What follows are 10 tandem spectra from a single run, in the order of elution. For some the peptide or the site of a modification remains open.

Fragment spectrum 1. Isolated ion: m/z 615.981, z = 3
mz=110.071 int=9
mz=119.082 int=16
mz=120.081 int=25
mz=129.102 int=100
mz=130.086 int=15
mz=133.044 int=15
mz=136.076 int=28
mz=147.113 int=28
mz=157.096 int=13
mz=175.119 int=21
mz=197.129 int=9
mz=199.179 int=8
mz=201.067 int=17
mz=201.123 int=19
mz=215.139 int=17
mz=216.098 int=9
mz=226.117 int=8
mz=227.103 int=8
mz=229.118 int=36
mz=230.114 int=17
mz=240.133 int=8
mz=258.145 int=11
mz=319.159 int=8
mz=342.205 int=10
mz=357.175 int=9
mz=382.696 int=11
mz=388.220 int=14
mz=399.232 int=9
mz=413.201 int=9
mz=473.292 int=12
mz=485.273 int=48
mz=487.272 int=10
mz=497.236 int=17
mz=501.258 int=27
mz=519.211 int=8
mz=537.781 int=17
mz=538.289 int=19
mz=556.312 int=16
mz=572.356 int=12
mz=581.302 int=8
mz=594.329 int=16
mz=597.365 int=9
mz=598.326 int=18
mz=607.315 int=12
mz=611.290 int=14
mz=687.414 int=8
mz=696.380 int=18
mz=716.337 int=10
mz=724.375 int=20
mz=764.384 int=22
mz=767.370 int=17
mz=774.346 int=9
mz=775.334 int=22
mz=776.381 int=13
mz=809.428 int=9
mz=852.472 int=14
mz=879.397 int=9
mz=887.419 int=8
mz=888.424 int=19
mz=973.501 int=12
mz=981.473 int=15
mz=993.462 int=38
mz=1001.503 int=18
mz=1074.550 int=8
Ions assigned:
120.08	imm(F)
175.12	y1
497.24	y9++
581.30	y5
611.29	b5
696.38	a6
724.38	b6
767.37	y7
776.38	b14-H2O++
852.47	b7
993.46	y9
Candidates, best first:
#1 RPQDNLKPEGEFTGTR picked at isotope +1 (prob. 90%)
Calculated monoisotopic mass: 1843.9177 Da | Matched intensity: 19% | Backbone bonds with an ion: 6 of 15 | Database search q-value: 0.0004 | Observed mass: 1844.921 Da (M+1 peak) | Order not fixed by the main ion series: R1-N5, P8-E9, G10-E11, F12-T15

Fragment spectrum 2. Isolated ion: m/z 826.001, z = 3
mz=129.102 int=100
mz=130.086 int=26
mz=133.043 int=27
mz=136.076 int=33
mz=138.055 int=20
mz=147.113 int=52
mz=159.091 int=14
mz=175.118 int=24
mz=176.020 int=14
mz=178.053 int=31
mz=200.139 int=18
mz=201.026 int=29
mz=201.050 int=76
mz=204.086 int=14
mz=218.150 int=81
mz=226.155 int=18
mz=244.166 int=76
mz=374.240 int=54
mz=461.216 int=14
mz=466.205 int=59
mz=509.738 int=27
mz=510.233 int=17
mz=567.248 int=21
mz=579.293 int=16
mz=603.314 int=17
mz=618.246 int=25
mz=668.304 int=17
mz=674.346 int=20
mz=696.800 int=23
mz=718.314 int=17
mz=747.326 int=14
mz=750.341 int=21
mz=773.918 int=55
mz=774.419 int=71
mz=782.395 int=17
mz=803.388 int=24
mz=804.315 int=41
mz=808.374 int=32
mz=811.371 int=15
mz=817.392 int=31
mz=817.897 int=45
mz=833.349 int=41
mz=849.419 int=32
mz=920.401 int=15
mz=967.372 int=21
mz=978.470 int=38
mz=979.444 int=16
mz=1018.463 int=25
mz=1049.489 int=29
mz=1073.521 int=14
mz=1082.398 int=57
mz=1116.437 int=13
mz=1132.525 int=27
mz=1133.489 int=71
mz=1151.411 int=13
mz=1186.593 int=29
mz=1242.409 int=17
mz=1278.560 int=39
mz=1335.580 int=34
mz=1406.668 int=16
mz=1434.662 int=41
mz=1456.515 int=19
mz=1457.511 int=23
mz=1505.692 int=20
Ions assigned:
129.10	y1-H2O
130.09	y1-NH3
133.04	imm(C(cam))
136.08	imm(Y)
147.11	y1
159.09	imm(W)
226.16	y2-H2O
244.17	y2
461.22	y4
509.74	y9++
567.25	y10++
618.25	b4
696.80	y12++
718.31	y6
804.32	b6
833.35	y7
967.37	b7
1018.46	y9
1082.40	b8
1133.49	y10
1456.52	b11
1457.51	b11 isotope
Candidates, best first:
#1 WRC(cam)DGEYDC(cam)VDGKDEQGC(cam)PK picked at isotope +2 (prob. 99%)
Calculated monoisotopic mass: 2472.9733 Da | Matched intensity: 39% | Backbone bonds with an ion: 11 of 19 | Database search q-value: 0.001 | Observed mass: 2474.981 Da (M+2 peak) | Order not fixed by the main ion series: W1-D4, G5-E6, C9-V10, G12-K13, E15-Q16, G17-C18

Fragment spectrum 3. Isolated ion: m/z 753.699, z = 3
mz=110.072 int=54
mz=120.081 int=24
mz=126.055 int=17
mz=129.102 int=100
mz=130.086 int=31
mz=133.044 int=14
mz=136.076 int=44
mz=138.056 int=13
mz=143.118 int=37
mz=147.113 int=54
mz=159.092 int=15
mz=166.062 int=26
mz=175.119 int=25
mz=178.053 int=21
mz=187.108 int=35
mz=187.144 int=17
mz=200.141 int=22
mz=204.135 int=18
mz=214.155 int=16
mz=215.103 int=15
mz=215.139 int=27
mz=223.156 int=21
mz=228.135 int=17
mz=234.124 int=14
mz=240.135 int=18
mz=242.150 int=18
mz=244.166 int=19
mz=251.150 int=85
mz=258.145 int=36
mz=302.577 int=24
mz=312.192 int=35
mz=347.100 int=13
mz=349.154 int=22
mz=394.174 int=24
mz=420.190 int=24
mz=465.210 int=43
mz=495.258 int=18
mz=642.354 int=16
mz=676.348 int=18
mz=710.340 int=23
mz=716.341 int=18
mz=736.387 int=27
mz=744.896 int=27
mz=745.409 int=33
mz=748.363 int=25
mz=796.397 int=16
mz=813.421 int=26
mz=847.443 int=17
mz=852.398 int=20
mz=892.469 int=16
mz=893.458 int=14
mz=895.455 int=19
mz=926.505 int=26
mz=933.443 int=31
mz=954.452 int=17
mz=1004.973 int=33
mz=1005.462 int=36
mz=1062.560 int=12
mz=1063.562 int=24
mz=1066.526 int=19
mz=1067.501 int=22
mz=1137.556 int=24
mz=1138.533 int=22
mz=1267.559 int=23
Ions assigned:
110.07	imm(H)
120.08	imm(F)
129.10	y1-H2O
130.09	y1-NH3
136.08	imm(Y)
147.11	y1
223.16	a2
251.15	b2
258.15	y2-H2O
420.19	internal QQY
895.46	y7
933.44	b15-NH3++
954.45	y15++
1004.97	y16++
1005.46	b8-NH3
Candidates, best first:
#1 LHTFNTH(cam)NDQVVQQYTEK (prob. 25%)
#2 LHTFNTHND(cam)QVVQQYTEK (prob. 10%)
#3 another sequence or form (prob. 65%)
Observed mass: 2258.075 Da

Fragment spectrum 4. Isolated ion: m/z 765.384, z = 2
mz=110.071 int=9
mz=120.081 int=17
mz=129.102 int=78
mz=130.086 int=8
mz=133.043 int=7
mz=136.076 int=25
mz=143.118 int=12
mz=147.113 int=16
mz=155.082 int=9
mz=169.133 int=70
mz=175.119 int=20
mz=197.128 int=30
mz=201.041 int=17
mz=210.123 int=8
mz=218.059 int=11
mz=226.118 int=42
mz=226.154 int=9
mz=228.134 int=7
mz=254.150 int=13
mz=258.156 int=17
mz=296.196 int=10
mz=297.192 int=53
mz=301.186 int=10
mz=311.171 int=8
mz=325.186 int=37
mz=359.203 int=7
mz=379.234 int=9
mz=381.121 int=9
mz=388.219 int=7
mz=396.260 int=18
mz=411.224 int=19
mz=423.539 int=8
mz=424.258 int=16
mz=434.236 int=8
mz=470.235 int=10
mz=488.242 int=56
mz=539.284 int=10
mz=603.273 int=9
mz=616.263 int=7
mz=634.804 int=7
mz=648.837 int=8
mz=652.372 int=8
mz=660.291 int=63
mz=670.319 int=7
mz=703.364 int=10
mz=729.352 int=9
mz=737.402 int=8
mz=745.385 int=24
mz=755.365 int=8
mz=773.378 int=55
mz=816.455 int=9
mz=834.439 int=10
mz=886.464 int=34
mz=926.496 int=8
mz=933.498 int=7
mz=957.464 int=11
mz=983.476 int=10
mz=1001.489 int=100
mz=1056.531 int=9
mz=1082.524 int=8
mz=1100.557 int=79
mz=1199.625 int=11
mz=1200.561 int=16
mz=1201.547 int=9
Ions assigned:
120.08	imm(F)
129.10	y1-H2O
130.09	y1-NH3
133.04	a1
136.08	imm(Y)
147.11	y1
218.06	b2
381.12	b3
488.24	y4
755.37	prec-H2O++
834.44	y7
933.50	y8
Candidates, best first:
#1 C(cam)GYTLVFAKPEDK picked at isotope +2 (prob. 55%)
#2 another sequence or form (prob. 45%)
Observed mass: 1528.753 Da (M+2 peak)

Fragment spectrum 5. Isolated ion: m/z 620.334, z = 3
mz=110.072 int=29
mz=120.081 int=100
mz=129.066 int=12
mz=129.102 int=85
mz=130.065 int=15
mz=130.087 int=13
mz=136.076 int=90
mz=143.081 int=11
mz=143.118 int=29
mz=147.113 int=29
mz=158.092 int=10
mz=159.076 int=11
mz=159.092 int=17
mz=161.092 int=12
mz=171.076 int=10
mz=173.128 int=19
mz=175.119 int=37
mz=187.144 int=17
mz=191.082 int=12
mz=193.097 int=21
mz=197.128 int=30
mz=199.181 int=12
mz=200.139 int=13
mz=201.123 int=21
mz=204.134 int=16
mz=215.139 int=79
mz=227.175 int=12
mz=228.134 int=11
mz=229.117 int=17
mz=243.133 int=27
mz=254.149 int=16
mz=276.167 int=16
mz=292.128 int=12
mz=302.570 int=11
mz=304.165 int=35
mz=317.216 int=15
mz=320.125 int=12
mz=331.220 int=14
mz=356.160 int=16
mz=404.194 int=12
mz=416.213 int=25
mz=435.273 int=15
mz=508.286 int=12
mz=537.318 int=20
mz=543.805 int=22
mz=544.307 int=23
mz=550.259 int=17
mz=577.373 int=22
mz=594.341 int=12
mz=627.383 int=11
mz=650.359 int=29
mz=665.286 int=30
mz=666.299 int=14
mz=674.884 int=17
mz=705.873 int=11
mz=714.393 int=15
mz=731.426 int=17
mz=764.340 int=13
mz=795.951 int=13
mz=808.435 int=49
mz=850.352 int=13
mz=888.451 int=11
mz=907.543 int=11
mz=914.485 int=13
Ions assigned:
158.09	y1-NH3
175.12	y1
215.14	a2
228.13	internal VAG
243.13	b2
331.22	y2
508.29	y10++
543.81	y11++
544.31	y11++ isotope
650.36	y13++
705.87	y14-NH3++
714.39	y14++
808.44	y16++
Candidates, best first:
#1 EISTQNVAGAISAIGDRR picked at isotope +1 (prob. 85%)
#2 another sequence or form (prob. 15%)
Calculated monoisotopic mass: 1856.9704 Da | Matched intensity: 24% | Backbone bonds with an ion: 7 of 17 | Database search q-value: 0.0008 | Observed mass: 1857.980 Da (M+1 peak) | Order not fixed by the main ion series: E1-I2, S3-T4, N6-V7, G9-D16

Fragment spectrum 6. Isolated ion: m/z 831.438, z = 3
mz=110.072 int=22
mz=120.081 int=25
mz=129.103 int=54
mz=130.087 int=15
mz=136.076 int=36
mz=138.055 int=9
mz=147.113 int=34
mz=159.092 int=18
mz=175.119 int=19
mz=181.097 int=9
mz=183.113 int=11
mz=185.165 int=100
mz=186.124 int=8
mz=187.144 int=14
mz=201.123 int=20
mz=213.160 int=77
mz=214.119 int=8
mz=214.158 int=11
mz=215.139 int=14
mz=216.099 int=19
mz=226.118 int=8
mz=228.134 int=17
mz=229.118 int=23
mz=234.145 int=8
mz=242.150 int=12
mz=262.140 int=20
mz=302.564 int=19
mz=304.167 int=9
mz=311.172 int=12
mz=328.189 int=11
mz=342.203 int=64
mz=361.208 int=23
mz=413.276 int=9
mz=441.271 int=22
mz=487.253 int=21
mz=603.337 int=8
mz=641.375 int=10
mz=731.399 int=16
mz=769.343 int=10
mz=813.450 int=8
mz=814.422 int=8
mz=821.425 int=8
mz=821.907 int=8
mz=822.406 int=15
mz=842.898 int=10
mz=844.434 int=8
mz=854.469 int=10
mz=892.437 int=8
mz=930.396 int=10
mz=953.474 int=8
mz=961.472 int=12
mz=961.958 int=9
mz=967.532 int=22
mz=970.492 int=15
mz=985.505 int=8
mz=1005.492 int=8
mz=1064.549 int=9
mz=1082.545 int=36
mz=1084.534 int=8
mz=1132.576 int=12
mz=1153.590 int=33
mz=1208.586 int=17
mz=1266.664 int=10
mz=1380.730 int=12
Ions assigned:
110.07	imm(H)
129.10	y1-H2O
130.09	y1-NH3
147.11	y1
185.17	a2
201.12	internal VE-CO
213.16	b2
216.10	internal NT
228.13	internal LN
229.12	internal VE
262.14	y2
328.19	internal VEV
342.20	b3
361.21	y3
413.28	a4
441.27	b4
603.34	y5
731.40	y6
961.47	y17-NH3++
967.53	y8
1064.55	y9-H2O
1082.55	y9
1153.59	y10
1266.66	y11
1380.73	y12
Candidates, best first:
#1 IVEVLNTNTQNLAN(deam)HVQEIVDK (prob. 98%)
Calculated monoisotopic mass: 2491.2918 Da | Matched intensity: 59% | Backbone bonds with an ion: 13 of 21 | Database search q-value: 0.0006 | Observed mass: 2491.292 Da | Order not fixed by the main ion series: I1-V2, L5-Q10, H15-V16, E18-I19

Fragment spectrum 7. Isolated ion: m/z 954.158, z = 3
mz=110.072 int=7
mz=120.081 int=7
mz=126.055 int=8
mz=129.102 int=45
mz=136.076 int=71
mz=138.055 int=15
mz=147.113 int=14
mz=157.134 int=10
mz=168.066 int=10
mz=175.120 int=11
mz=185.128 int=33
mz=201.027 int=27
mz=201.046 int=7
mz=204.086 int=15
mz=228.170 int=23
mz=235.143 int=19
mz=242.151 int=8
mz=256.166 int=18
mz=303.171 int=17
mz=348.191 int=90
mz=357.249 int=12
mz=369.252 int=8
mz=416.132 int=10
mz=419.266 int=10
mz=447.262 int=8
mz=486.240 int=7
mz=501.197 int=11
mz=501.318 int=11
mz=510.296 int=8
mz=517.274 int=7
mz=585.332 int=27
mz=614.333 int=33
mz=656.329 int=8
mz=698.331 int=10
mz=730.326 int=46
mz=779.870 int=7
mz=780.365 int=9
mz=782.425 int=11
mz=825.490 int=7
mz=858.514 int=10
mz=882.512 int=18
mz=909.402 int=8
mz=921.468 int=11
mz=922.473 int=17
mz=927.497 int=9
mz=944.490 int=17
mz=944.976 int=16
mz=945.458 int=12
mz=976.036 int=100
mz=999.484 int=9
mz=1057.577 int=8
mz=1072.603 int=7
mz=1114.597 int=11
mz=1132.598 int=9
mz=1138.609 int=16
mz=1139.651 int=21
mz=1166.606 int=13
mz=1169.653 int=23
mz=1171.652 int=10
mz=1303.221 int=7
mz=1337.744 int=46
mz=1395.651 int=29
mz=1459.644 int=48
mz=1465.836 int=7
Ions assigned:
136.08	imm(Y)
175.12	y1
486.24	internal PPYQ
501.20	b5-H2O
585.33	y11++
614.33	internal PPYQK
909.40	b8
927.50	y17++
976.04	y18++
1057.58	y19++
1072.60	y10
1114.60	y20++
1169.65	y11
1337.74	y13
1465.84	y14
Candidates, best first:
#1 SSENTINYPPYQKPAPPGVTEVITTR picked at isotope +1 (prob. 90%)
Calculated monoisotopic mass: 2858.4450 Da | Matched intensity: 32% | Backbone bonds with an ion: 9 of 25 | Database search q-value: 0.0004 | Observed mass: 2859.452 Da (M+1 peak) | Order not fixed by the main ion series: S1-I6, P10-Q12, P14-A15, P17-T25

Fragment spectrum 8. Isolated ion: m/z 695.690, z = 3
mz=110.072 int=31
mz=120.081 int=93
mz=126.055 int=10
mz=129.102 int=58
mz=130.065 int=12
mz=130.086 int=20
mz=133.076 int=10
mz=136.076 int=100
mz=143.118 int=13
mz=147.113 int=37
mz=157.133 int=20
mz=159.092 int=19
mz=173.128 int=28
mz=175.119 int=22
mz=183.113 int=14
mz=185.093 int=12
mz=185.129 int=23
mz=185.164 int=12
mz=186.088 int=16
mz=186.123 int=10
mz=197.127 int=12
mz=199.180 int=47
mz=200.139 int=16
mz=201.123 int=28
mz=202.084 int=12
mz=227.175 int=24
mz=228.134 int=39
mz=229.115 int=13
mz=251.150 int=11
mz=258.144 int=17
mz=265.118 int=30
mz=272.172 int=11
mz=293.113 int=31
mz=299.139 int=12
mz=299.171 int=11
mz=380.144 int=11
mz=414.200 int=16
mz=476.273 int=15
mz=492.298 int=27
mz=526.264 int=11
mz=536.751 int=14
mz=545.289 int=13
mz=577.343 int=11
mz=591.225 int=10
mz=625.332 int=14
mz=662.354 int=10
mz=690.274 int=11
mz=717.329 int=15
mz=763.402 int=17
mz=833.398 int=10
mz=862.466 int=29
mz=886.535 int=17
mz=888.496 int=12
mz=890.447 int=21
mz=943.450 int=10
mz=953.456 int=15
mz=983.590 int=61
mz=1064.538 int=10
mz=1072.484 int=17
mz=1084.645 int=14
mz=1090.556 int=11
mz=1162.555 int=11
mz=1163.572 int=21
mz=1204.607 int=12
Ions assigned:
129.10	y1-H2O
130.09	y1-NH3
136.08	imm(Y)
147.11	y1
265.12	a2
293.11	b2
380.14	b3
492.30	y9++
526.26	internal PSNVQ
625.33	internal PSNVQV
886.54	y8
983.59	y9
1084.65	y10
Candidates, best first:
#1 YESAASYEVTPSNVQVLVK picked at isotope +1 (prob. 90%)
Calculated monoisotopic mass: 2083.0474 Da | Matched intensity: 32% | Backbone bonds with an ion: 6 of 18 | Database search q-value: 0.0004 | Observed mass: 2084.048 Da (M+1 peak) | Order not fixed by the main ion series: Y1-E2, A4-V9, S12-V18

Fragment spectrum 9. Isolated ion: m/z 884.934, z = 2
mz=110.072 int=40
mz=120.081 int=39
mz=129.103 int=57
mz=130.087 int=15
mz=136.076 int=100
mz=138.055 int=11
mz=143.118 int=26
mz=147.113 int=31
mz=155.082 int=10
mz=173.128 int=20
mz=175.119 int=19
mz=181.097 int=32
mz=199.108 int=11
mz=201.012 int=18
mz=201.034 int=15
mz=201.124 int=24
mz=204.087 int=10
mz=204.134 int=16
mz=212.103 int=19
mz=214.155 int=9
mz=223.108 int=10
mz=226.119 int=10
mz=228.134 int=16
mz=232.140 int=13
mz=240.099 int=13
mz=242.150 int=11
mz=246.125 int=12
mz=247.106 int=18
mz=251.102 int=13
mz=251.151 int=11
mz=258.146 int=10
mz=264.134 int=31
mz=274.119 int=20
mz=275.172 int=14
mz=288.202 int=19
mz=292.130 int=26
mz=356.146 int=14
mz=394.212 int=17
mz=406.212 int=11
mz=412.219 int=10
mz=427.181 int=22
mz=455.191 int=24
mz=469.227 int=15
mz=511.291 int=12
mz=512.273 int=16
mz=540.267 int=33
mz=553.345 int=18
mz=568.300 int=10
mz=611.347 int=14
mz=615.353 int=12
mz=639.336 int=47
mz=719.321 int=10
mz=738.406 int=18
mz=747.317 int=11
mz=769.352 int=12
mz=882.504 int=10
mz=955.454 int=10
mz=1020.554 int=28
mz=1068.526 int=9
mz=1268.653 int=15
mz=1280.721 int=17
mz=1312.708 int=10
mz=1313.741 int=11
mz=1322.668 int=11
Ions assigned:
110.07	imm(H)
120.08	imm(F)
129.10	y1-H2O
130.09	y1-NH3
136.08	imm(Y)
147.11	y1
204.13	y2
223.11	a2
251.10	b2
258.15	y3-NH3
275.17	y3
406.21	y4
615.35	internal PTLGFV
719.32	a6
747.32	b6
1020.55	y10
Candidates, best first:
#1 SYMDLHPTLGFVMAGK picked at isotope +2 (prob. 75%)
#2 another sequence or form (prob. 25%)
Observed mass: 1767.853 Da (M+2 peak)

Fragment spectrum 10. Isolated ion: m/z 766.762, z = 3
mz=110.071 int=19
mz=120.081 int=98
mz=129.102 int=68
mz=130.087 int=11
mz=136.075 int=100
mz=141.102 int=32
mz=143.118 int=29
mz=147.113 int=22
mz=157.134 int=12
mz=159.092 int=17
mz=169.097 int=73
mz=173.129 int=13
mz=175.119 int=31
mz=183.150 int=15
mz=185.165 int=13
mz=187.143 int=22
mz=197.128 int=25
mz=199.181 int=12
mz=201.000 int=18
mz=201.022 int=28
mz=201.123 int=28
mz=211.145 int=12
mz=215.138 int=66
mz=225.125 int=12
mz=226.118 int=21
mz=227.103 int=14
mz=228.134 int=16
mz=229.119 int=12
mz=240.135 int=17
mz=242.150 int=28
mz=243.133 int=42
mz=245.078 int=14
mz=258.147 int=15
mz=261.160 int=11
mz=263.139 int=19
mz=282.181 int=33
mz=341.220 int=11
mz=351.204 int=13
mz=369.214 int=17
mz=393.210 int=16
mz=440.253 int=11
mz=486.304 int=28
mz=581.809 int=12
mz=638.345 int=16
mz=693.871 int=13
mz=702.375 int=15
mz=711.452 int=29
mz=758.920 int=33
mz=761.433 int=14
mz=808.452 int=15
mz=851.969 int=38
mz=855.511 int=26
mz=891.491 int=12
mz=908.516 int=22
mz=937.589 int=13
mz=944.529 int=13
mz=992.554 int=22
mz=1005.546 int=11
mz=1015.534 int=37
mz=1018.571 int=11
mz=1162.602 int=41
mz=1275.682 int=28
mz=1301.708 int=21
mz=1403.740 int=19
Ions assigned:
120.08	imm(F)
141.10	internal AP-CO
169.10	internal AP
173.13	internal IS-CO
175.12	y1
201.12	internal IS
215.14	a2
225.13	b2-H2O
240.14	internal APA
242.15	internal LQ
243.13	b2
261.16	internal LF
282.18	internal LAP
341.22	internal VLQ
369.21	internal PAIS
393.21	b4-H2O
486.30	y4
581.81	y10++
638.35	y11++
693.87	y12-NH3++
702.38	y12++
711.45	y6
758.92	y13++
808.45	y14++
851.97	y15++
855.51	y8
908.52	y16++
992.55	y18++
1005.55	b19++
1015.53	y9
1162.60	y10
1275.68	y11
1403.74	y12
Candidates, best first:
#1 ELAPAISVLQLFC(cam)GSPKPTLR picked at isotope +1 (prob. 99%)
Calculated monoisotopic mass: 2296.2613 Da | Matched intensity: 59% | Backbone bonds with an ion: 15 of 20 | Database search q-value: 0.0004 | Observed mass: 2297.264 Da (M+1 peak) | Order not fixed by the main ion series: E1-L2, P4-A5, G14-S15, P16-K17, P18-T19

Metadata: Species of origin: Tenebrio molitor. Conditions of this sample: material: ovary; time: 1 days post-eclosion. Peptides were generated by digestion with trypsin. Mass spectrometer: Q Exactive HF. Fragmentation method: HCD.